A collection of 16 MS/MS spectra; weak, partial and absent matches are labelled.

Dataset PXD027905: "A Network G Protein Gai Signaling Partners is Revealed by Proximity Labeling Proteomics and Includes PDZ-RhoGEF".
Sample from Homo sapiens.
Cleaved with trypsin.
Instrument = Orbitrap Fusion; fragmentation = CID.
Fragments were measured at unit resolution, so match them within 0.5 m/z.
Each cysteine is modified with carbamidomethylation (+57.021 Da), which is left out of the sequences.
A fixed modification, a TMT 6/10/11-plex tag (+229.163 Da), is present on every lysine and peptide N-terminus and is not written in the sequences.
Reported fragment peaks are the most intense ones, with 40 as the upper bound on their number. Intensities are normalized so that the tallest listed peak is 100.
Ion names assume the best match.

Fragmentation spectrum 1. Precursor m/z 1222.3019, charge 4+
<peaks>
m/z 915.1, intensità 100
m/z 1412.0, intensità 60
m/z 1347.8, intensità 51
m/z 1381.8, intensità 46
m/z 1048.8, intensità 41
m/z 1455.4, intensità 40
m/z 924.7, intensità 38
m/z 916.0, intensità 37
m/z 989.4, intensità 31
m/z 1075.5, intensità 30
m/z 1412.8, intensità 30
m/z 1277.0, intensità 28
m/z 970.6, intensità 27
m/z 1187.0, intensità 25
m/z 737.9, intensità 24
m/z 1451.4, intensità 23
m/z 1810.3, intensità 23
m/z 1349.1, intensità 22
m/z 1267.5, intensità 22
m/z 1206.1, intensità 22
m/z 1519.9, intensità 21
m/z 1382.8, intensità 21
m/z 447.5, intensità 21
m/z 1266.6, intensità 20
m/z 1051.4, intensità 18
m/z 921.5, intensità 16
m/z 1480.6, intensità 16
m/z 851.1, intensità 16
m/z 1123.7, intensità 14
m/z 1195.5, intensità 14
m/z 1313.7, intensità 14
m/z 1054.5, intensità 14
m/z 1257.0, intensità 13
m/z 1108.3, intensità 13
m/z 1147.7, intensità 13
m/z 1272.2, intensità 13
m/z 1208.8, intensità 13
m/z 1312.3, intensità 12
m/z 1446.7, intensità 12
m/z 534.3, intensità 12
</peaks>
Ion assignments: 447.5: y2; 1381.8: y22 2+; 921.5: y22 3+; 970.6: y23 3+; 1075.5: y25 3+; 1446.7: b10; 1266.6: y20-H2O 2+; 851.1: y20 3+ or y13-H2O 2+; 924.7: y14 2+ or b13 2+; 989.4: y15 2+ or b14 2+; 1455.4: y23 2+ or b22 2+; 1519.9: y24 2+ or b23 2+
Suggested sequence: YFYVNEQSGESQWEFPDGEEEEEESQAQENRDETLAK as its M+1 isotope (0.50); or YFYVNEQSGESQWEFPDGEEEEEESQAQEN(deam)RDETLAK (0.20); or something unlisted (0.30)
The extra dalton could be deamidation or an isotope peak.

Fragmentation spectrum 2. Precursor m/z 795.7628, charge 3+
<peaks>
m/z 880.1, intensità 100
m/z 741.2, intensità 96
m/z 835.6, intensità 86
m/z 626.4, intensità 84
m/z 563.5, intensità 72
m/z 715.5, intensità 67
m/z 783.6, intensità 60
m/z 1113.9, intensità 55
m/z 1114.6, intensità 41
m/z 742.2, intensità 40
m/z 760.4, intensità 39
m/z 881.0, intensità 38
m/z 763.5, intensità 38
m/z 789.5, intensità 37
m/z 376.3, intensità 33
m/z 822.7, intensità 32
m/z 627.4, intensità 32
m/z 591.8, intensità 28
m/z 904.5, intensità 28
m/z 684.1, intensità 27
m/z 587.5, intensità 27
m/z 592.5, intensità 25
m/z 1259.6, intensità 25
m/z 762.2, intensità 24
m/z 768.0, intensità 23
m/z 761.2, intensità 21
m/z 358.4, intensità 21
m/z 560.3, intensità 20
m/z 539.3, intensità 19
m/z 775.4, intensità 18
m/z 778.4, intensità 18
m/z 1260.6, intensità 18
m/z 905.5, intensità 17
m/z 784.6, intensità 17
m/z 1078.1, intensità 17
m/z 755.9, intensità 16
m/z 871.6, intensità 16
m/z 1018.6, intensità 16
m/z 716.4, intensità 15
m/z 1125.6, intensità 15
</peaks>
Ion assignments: 376.3: y1; 539.3: y2; 626.4: y3; 904.5: y5; 1018.6: y6; 1259.6: y9; 835.6: y13 2+; 587.5: b1; 715.5: b2; 358.4: b2 2+; 1125.6: b6; 563.5: b6 2+; 591.8: b7 2+; 684.1: b9 2+; 741.2: b10 2+; 822.7: b11 2+; 880.1: b12 2+; 778.4: y12-NH3 2+ or y12-H2O 2+; 789.5: parent-H2O 3+; 627.4: y3 M+1; 716.4: b2 M+1; 905.5: y5 M+1; 1260.6: y9 M+1
Suggested sequence: KQPPSEGPSNYDSYK as its M+1 isotope (0.99)

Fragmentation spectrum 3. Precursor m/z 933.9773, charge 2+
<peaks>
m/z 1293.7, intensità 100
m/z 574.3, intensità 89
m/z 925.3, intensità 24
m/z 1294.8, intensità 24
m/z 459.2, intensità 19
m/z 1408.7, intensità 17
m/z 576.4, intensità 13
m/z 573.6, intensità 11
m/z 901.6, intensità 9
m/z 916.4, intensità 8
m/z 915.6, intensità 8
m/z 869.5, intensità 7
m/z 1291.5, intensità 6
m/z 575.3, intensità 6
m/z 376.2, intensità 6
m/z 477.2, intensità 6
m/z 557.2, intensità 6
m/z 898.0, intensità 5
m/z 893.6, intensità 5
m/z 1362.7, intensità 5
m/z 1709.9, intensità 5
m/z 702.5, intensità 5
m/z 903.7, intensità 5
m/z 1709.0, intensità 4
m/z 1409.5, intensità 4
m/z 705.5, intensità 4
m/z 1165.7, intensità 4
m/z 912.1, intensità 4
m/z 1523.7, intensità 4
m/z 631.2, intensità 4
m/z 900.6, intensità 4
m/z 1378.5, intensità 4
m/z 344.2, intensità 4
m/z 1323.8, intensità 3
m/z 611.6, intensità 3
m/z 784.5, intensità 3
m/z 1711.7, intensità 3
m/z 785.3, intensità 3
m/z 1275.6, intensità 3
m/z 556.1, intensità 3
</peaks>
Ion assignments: 376.2: y1; 576.4: y3; 705.5: y4; 893.6: y6; 1165.7: y9; 1293.7: y11; 1408.7: y12; 1523.7: y13; 344.2: b1; 459.2: b2; 574.3: b3; 631.2: b4; 702.5: b5; 1291.5: b11; 1378.5: b12; 1275.6: y11-H2O; 557.2: b3-NH3; 925.3: parent-H2O 2+; 575.3: b3 M+1; 1294.8: y11 M+1
Suggested sequence: NDN(deam)GASGQTSESIK (0.98)

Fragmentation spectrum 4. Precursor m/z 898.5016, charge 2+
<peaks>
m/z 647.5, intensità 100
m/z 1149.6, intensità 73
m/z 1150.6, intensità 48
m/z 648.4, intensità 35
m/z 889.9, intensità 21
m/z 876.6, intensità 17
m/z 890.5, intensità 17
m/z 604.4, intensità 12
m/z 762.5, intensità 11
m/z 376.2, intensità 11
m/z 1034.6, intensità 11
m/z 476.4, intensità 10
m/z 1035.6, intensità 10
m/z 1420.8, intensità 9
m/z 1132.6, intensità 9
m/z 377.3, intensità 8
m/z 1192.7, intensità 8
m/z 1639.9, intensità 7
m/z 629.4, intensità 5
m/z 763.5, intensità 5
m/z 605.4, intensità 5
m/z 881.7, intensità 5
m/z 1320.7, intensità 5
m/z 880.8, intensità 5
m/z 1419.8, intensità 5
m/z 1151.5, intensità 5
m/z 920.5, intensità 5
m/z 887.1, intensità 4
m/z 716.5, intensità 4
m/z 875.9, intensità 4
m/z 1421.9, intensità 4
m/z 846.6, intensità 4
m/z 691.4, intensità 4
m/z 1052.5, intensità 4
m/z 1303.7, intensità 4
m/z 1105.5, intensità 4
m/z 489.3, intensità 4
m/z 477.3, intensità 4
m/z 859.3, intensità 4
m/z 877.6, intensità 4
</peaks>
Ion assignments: 376.2: y1; 489.3: y2; 647.5: y4; 762.5: y5; 876.6: y6; 1105.5: y8; 1192.7: y9; 1320.7: y10; 1419.8: y11; 377.3: b1; 476.4: b2; 604.4: b3; 691.4: b4; 920.5: b6; 1034.6: b7; 1149.6: b8; 1420.8: b11; 629.4: y4-H2O; 1303.7: y10-NH3; 1132.6: b8-NH3; 889.9: parent-H2O 2+; 890.5: parent-NH3 2+; 477.3: b2 M+1; 605.4: b3 M+1; 648.4: y4 M+1; 763.5: y5 M+1; 877.6: y6 M+1; 1150.6: b8 M+1; 1421.9: b11 M+1
Suggested sequence: FVQSTQNN(deam)GTLK (0.99)

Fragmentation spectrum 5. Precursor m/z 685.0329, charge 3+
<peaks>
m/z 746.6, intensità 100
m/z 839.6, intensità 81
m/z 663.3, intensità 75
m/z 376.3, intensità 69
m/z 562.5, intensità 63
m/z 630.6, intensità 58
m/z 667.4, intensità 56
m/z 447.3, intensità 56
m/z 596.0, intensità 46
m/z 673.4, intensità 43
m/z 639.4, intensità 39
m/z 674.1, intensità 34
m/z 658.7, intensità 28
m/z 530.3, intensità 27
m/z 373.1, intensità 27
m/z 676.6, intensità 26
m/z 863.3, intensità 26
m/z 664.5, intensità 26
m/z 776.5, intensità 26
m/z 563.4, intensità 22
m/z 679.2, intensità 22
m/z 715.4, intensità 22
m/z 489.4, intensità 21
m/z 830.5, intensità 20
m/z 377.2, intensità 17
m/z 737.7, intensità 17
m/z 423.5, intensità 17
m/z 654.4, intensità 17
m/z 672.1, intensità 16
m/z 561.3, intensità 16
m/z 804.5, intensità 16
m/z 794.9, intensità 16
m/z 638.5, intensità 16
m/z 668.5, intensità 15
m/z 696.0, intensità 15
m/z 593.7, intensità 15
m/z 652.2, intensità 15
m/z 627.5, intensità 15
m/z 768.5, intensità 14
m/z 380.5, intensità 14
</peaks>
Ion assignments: 376.3: y1; 447.3: y2; 562.5: y3; 663.3: y4; 776.5: y5; 715.4: b5; 530.3: b8 2+; 596.0: b9 2+; 639.4: b10 2+; 696.0: b11 2+; 746.6: b12 2+; 839.6: b14 2+; 794.9: b13-H2O 2+; 830.5: b14-H2O 2+; 679.2: parent-H2O 3+; 377.2: y1 M+1; 563.4: y3 M+1; 664.5: y4 M+1
Suggested sequence: IN(deam)GTVTENMSLTDAK (0.90)

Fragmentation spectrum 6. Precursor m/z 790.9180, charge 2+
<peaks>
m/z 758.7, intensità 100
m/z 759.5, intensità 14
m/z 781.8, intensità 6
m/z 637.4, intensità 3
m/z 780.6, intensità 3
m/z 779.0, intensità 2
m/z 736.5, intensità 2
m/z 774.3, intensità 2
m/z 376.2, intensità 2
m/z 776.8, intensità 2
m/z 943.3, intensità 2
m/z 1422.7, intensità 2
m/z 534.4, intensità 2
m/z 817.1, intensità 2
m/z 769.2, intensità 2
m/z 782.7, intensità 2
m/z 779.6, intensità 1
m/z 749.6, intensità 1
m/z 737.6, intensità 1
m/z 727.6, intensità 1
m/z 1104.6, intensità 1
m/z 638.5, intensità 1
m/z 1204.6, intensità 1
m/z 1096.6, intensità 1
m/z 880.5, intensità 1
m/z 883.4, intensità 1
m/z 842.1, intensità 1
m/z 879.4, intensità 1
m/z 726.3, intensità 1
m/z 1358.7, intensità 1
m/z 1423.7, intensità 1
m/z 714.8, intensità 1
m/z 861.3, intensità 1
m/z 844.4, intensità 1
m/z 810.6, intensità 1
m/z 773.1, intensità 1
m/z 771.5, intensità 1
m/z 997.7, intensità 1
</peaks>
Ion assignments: 637.4: b3; 736.5: b4; 638.5: b3 M+1
Suggested sequence: FMEVM(ox)YGTK as its M+1 isotope (0.75); or something unlisted (0.25)

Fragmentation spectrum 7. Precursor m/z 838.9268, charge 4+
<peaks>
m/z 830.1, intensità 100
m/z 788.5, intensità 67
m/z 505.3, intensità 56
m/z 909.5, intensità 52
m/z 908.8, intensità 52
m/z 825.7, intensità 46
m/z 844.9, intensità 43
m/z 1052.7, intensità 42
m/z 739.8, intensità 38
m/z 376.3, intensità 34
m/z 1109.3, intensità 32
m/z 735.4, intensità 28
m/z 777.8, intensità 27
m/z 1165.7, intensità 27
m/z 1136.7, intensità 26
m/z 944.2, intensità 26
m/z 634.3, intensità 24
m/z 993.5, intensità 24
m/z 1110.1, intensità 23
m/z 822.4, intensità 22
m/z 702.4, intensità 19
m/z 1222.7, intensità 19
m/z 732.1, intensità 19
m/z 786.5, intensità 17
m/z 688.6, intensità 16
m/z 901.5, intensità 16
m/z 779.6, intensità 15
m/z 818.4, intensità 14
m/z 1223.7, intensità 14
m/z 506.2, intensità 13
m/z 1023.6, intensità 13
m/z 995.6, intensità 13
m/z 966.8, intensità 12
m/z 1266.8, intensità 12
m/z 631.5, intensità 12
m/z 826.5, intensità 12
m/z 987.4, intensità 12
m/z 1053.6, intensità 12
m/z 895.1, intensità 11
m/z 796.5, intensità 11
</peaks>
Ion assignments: 376.3: y1; 505.3: y2; 634.3: y3; 735.4: y4; 822.4: y5; 909.5: y6; 1023.6: y7; 1136.7: y8; 631.5: b8 2+; 688.6: b9 2+; 732.1: b10 2+; 788.5: b11 2+; 844.9: b12 2+; 908.8: b13 2+; 966.8: b14 2+; 1052.7: b16 2+; 1109.3: b17 2+; 1165.7: b18 2+; 1222.7: b19 2+; 506.2: y2 M+1
Suggested sequence: IRQEDENFNSLLQN(deam)GDILNSSTEEK (0.98)

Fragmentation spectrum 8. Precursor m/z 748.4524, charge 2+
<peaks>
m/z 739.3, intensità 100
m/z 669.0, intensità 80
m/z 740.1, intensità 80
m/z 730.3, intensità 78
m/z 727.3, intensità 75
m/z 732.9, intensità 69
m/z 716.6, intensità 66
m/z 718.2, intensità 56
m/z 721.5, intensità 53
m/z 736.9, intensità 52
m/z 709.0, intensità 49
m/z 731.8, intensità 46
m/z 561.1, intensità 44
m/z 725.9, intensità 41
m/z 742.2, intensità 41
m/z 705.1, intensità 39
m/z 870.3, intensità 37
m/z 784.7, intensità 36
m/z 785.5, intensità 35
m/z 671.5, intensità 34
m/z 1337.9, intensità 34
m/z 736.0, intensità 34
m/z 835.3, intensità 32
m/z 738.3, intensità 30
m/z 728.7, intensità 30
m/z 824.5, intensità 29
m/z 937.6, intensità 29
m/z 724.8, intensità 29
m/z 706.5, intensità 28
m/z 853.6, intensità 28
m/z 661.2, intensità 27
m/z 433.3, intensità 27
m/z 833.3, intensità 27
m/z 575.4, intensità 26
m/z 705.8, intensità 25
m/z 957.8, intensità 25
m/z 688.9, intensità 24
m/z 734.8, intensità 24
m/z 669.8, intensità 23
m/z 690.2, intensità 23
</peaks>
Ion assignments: 824.5: y7; 937.6: y8; 671.5: b4; 784.7: b5; 561.1: b8 2+; 661.2: b10 2+; 739.3: parent-H2O 2+
Suggested sequence: TNLLLQAHLSR as its M+1 isotope (0.45); or something unlisted (0.55)

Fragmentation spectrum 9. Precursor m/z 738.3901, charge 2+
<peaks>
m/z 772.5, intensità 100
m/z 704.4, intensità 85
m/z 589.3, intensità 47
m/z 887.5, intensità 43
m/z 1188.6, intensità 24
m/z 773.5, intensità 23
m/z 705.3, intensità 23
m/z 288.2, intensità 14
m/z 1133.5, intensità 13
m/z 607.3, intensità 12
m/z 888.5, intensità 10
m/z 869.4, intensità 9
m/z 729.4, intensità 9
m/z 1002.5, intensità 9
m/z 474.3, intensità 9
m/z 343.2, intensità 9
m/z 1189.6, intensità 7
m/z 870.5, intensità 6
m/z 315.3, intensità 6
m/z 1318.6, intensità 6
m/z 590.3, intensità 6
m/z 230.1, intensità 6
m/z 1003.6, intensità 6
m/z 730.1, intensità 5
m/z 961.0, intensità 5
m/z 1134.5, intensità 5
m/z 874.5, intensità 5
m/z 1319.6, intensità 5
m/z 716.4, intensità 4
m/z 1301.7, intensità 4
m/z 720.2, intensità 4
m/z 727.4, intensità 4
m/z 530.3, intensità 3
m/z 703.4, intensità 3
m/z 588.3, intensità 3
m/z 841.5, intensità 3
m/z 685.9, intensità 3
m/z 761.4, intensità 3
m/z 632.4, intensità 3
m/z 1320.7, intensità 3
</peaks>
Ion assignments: 288.2: y2; 772.5: y7; 887.5: y8; 1133.5: y10; 343.2: b1; 589.3: b3; 704.4: b4; 761.4: b5; 874.5: b6; 1188.6: b9; 1301.7: b10; 869.4: y8-H2O; 315.3: a1; 474.3: y4 or b2; 1002.5: y9 or b7; 729.4: parent-H2O 2+; 590.3: b3 M+1; 705.3: b4 M+1; 773.5: y7 M+1; 888.5: y8 M+1; 1134.5: y10 M+1; 1189.6: b9 M+1
Suggested sequence: IMDN(deam)GIQGELR (0.98)

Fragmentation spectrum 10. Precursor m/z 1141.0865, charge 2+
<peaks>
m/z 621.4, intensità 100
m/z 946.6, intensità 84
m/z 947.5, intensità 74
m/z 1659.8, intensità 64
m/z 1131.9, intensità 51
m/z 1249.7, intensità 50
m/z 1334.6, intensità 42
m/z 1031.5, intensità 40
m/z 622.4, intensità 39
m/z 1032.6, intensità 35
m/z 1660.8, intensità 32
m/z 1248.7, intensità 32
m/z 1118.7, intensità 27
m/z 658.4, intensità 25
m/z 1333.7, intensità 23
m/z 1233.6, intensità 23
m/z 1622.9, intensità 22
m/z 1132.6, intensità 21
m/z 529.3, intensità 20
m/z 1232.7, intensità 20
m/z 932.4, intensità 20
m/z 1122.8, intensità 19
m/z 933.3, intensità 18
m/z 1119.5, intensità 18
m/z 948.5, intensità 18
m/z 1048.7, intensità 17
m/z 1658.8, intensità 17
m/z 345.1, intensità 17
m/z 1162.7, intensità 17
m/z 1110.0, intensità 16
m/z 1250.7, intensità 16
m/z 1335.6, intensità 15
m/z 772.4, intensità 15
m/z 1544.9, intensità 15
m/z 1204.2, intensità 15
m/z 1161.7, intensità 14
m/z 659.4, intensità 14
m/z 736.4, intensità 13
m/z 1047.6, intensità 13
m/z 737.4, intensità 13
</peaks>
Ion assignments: 621.4: y4; 736.4: y5; 946.6: y7; 1047.6: y8; 1161.7: y9; 1248.7: y10; 345.1: b1; 529.3: b3; 658.4: b4; 772.4: b5; 932.4: b6; 1031.5: b7; 1232.7: b9; 1333.7: b10; 1658.8: b13; 1131.9: parent-NH3 2+; 622.4: y4 M+1; 659.4: b4 M+1
Suggested sequence: DLAENCVSNTPIDSTGK as its M+2 isotope (0.95); or DLAENCVSN(deam)TPIDSTGK as its M+1 isotope (0.05)
The extra dalton could be deamidation or an isotope peak.

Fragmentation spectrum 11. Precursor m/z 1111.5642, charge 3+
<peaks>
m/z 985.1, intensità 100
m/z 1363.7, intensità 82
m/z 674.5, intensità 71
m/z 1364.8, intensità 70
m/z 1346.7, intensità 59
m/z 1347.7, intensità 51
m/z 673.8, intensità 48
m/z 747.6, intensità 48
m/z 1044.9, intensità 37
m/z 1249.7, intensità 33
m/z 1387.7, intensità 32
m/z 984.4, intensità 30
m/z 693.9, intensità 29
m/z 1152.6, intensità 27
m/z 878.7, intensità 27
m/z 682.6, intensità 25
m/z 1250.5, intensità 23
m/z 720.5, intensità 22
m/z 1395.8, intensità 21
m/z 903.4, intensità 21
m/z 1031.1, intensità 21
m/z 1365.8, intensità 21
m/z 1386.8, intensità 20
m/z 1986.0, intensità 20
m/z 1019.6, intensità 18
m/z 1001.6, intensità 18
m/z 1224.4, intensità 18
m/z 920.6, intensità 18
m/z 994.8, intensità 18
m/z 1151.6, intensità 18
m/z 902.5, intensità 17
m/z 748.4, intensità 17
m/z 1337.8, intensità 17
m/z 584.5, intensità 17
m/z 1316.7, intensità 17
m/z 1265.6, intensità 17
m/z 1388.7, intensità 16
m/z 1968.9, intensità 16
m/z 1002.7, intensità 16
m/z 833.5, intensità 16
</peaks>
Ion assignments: 584.5: y3; 1152.6: y7; 1249.7: y8; 1346.7: y9; 673.8: y9 2+; 747.6: y10 2+; 878.7: y12 2+; 984.4: y14 2+; 720.5: b4; 833.5: b5; 920.6: b6; 1019.6: b7; 1265.6: b9; 1986.0: b15; 902.5: b6-H2O; 1001.6: b7-H2O; 1250.5: y8 M+1; 1347.7: y9 M+1
Suggested sequence: VDYILSVMN(deam)VPDFDFPPEFYEHAK as its M+1 isotope (0.55); or VDYILSVMNVPDFDFPPEFYEHAK as its M+2 isotope (0.35)
The extra dalton could be deamidation or an isotope peak.

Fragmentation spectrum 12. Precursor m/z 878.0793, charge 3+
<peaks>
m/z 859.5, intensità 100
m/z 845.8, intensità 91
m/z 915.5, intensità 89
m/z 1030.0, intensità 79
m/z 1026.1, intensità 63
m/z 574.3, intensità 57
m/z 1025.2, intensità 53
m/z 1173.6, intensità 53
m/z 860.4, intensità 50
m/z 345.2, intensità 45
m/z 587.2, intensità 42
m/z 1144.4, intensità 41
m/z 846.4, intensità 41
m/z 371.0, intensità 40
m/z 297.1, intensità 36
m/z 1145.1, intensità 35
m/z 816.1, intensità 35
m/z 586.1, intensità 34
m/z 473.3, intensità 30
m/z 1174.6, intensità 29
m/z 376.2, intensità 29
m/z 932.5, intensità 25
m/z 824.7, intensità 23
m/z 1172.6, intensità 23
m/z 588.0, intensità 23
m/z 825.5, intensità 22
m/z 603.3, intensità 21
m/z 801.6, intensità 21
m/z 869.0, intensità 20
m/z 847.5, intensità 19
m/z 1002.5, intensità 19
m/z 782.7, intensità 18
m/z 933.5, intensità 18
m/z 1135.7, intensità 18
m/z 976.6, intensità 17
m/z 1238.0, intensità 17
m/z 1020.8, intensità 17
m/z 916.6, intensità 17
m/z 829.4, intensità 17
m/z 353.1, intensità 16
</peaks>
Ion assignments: 376.2: y1; 473.3: y2; 574.3: y3; 915.5: y6; 1002.5: y7; 801.6: y13 2+; 1144.4: y20 2+; 345.2: b1; 603.3: b4; 829.4: b6; 816.1: b14 2+; 859.5: b15 2+; 1030.0: b18 2+; 1135.7: y20-H2O 2+; 1020.8: b18-H2O 2+; 916.6: y6 M+1
Suggested sequence: N(deam)GSNPETTTSGGCHSPEDTPK (0.75); or NGSN(deam)PETTTSGGCHSPEDTPK (0.10); or something unlisted (0.15)
Positional isomers that this scan does not fully resolve.

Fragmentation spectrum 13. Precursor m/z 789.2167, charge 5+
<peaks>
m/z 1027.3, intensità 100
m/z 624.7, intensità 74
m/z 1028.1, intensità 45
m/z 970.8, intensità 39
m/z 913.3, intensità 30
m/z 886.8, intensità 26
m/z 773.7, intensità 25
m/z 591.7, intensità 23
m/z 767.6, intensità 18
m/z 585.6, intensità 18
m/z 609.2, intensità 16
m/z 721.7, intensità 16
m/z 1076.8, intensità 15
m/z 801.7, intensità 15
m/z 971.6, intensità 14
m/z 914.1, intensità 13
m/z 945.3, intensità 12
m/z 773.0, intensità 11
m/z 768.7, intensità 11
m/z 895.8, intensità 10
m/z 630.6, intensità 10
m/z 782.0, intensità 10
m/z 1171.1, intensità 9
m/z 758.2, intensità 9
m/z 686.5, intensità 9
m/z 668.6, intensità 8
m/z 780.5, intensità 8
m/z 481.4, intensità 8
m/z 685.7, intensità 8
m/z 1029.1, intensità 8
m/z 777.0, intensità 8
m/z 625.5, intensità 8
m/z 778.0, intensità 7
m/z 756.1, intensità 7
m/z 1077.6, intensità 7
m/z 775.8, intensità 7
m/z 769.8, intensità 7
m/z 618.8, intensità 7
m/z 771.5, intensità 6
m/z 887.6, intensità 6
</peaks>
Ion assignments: 771.5: y6; 758.2: y12 2+; 913.3: y15 2+; 970.8: y16 2+; 1027.3: y17 2+; 1076.8: y18 2+; 721.7: b11 2+; 801.7: b12 2+; 895.8: b14 2+; 945.3: b15 2+
Suggested sequence: LYLVRPEQAAACSTVLDPNVLVTCNRPEQEIR as its M+1 isotope (0.60); or LYLVRPEQAAACSTVLDPNVLVTCN(deam)RPEQEIR (0.15); or LYLVRPEQAAACSTVLDPN(deam)VLVTCNRPEQEIR (0.10); or something unlisted (0.15)
The extra dalton could be deamidation or an isotope peak.

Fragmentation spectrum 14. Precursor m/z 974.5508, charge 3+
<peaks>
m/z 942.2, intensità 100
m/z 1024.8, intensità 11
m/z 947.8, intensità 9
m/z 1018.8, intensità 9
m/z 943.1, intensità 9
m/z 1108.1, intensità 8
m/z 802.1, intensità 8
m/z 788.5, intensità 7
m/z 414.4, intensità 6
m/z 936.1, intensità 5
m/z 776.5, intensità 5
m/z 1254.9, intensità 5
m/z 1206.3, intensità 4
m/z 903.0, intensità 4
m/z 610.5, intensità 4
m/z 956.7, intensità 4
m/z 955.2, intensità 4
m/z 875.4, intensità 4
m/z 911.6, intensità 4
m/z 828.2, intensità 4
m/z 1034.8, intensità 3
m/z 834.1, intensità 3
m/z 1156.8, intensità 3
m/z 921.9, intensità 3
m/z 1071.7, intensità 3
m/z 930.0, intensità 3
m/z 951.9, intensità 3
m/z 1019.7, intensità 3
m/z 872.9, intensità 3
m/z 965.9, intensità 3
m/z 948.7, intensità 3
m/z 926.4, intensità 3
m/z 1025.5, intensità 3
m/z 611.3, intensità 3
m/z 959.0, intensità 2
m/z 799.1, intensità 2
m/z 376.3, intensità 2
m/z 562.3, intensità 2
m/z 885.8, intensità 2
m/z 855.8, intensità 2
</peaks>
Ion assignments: 376.3: y1; 788.5: y5; 1071.7: y8; 799.1: y11 2+; 911.6: y13 2+; 1024.8: y15 2+; 1156.8: y17 2+; 1254.9: y19 2+; 414.4: b2; 610.5: b4; 776.5: b6-H3PO4; 1018.8: b16-H3PO4 2+; 942.2: parent-H3PO4 3+
Suggested sequence: LAPVPS(ph)PEPQKPAPVSPESVK (0.85); or LAPVPSPEPQKPAPVS(ph)PESVK (0.10)
Positional isomers that this scan does not fully resolve.

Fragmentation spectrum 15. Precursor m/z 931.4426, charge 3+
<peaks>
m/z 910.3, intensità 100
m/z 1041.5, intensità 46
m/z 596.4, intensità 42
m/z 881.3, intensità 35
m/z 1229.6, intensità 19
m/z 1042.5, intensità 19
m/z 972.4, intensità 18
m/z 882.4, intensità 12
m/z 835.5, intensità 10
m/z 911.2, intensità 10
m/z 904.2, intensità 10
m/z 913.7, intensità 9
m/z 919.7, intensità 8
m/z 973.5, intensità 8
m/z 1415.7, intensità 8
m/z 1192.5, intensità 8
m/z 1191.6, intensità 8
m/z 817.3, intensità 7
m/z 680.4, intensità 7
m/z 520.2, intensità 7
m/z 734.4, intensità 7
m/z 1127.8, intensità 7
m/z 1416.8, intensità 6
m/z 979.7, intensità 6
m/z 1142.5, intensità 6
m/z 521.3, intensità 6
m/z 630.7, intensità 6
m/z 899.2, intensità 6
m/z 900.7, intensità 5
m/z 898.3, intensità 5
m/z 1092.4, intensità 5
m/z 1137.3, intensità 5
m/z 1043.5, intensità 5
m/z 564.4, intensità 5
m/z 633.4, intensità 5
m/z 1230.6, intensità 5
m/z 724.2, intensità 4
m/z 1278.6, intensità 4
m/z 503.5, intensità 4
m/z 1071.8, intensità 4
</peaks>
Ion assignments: 520.2: y6; 633.4: y7; 734.4: y8; 835.5: y9; 972.4: y10; 1142.5: y12; 1229.6: y13; 1415.7: y15; 881.3: b6; 1092.4: b8; 1191.6: b9; 596.4: b9 2+; 1278.6: b10; 979.7: b17 2+; 1137.3: b20 2+; 1041.5: y11-H2O; 882.4: b6 M+1; 973.5: y10 M+1; 1230.6: y13 M+1; 1416.8: y15 M+1
Suggested sequence: M(ox)SGECAPNVSVSVST(-h2o)SHTTISGGGSR (0.25); or M(ox)SGECAPNVS(-h2o)VSVSTSHTTISGGGSR (0.20); or M(ox)SGECAPNVSVSVSTS(-h2o)HTTISGGGSR (0.20); or M(ox)SGECAPNVSVSVS(-h2o)TSHTTISGGGSR (0.10); or something unlisted (0.25)
Positional isomers that this scan does not fully resolve.

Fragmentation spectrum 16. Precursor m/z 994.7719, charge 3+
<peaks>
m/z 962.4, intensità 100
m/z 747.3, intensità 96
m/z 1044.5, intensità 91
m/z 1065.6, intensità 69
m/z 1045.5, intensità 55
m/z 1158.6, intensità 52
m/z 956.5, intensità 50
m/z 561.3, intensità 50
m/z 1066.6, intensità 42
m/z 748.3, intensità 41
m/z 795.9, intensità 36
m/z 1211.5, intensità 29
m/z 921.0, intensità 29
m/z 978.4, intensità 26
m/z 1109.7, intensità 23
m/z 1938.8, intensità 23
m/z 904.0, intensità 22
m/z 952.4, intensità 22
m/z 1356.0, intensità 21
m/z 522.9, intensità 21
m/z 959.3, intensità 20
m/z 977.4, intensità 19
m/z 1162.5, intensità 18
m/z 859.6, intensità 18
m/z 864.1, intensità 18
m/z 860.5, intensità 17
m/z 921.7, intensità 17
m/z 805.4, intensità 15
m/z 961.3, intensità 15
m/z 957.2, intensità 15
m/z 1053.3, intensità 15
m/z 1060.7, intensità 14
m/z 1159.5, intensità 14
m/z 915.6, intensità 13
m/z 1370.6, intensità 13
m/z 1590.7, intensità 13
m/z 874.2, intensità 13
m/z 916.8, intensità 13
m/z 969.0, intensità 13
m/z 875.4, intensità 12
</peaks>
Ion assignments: 561.3: y4; 747.3: y5; 860.5: y6; 1044.5: y8; 522.9: y8 2+; 1158.6: y9; 959.3: y15 2+; 805.4: b5; 952.4: b6; 1065.6: b7; 1590.7: b11; 795.9: b11 2+; 1938.8: b14; 1211.5: b18 2+; 864.1: b13-H3PO4 2+; 904.0: b13-H2O 2+; 921.0: b14-H3PO4 2+; 1109.7: b17-H2O 2+; 1162.5: b18-H3PO4 2+; 1356.0: b21-H3PO4 2+; 962.4: parent-H3PO4 3+; 748.3: y5 M+1; 1045.5: y8 M+1; 1066.6: b7 M+1; 1159.5: y9 M+1
Suggested sequence: TEDVMFIS(ph)DNESFNPSLWEEQR (0.70); or TEDVMFISDNES(ph)FNPSLWEEQR (0.10); or something unlisted (0.20)
Positional isomers that this scan does not fully resolve.